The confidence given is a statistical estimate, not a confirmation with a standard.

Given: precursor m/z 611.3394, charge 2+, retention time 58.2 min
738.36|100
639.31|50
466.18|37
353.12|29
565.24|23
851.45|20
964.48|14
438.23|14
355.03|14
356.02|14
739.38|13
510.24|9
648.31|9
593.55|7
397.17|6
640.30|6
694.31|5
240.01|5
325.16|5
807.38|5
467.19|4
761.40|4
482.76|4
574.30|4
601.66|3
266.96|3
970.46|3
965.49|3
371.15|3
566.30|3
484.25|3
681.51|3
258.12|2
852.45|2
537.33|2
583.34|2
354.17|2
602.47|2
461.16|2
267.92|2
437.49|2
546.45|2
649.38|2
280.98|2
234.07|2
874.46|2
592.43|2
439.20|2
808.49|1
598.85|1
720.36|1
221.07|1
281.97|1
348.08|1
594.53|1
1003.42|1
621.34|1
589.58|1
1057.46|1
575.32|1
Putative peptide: EQLIVELYSK (prob. 99%)
Modifications: none; Chemical formula: C56H92N12O18; Monoisotopic mass: 1220.6653 Da; Precursor error: -0.8 ppm; Intensity explained: 74%; Bond coverage: 7 of 9; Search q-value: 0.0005; Observed mass: 1220.664 Da; Order taken from the database: E1-Q2, S9-K10
Identified fragments: y2 = 234.07, b2-18 = 240.01, b2 = 258.12, b3-18 = 353.12, b3 = 371.15, y3 = 397.17, b4-18 = 466.18, y8^2 = 482.76, b4 = 484.25, y4 = 510.24, b5-18 = 565.24, b5 = 583.34, y5 = 639.31, y5 isotope = 640.30, b6-18 = 694.31, y6 = 738.36, y6 isotope = 739.38, b7-18 = 807.38, y7 = 851.45, y7 isotope = 852.45, y8 = 964.48, y8 isotope = 965.49, b8-18 = 970.46

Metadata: Protein digestion was performed with trypsin. Instrument: LTQ Orbitrap Velos (fragmentation by CID). Fragment m/z values are accurate only to about 0.5.